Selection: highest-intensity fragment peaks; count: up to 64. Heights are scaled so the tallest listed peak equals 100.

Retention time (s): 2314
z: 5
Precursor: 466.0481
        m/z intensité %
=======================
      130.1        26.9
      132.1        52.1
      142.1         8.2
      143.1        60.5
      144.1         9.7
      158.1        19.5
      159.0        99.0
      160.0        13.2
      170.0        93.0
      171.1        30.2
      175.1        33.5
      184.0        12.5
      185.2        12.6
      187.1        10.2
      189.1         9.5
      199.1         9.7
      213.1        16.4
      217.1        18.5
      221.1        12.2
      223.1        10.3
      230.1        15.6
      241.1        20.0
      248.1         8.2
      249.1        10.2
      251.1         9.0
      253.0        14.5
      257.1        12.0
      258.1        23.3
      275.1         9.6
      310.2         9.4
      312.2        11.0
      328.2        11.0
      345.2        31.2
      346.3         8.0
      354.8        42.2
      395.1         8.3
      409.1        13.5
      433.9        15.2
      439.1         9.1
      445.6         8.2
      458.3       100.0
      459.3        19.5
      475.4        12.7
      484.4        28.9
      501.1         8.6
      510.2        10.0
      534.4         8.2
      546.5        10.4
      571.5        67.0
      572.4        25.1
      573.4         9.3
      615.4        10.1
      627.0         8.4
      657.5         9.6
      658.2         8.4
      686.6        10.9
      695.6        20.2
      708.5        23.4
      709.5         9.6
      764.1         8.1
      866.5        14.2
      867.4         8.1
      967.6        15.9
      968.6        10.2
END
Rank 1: WAVSEVQHHDGITGTHILAVR
ID confidence: confident, 99%
Other contenders: none found
Explained intensity: 51% | Backbone bonds with an ion: 11 of 20 | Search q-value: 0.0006 | Order taken from the database: W1-A2, V3-Q7, D10-I12, G14-T15, A19-V20
Explained peaks: 158.1 is y1-17, 159.0 is immonium W, 175.1 is y1, 230.1 is a2, 257.1 is y2-17, 258.1 is b2, 328.2 is y3-17, 345.2 is y3, 354.8 is y6^2+, 433.9 is y8^2+, 458.3 is y4, 459.3 is y4 iso1, 484.4 is y9^2+, 571.5 is y5, 572.4 is y5 iso1, 627.0 is y12^2+, 695.6 is y13^2+, 708.5 is y6, 709.5 is y6 iso1, 764.1 is y14^2+, 866.5 is y8, 867.4 is y8 iso1, 967.6 is y9, 968.6 is y9 iso1

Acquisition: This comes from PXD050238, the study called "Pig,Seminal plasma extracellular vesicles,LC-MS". Sample organism: Sus scrofa domesticus. Digestion of the proteins employed trypsin. Instrument: Orbitrap Fusion, HCD. Fragment tolerance: 0.5 m/z.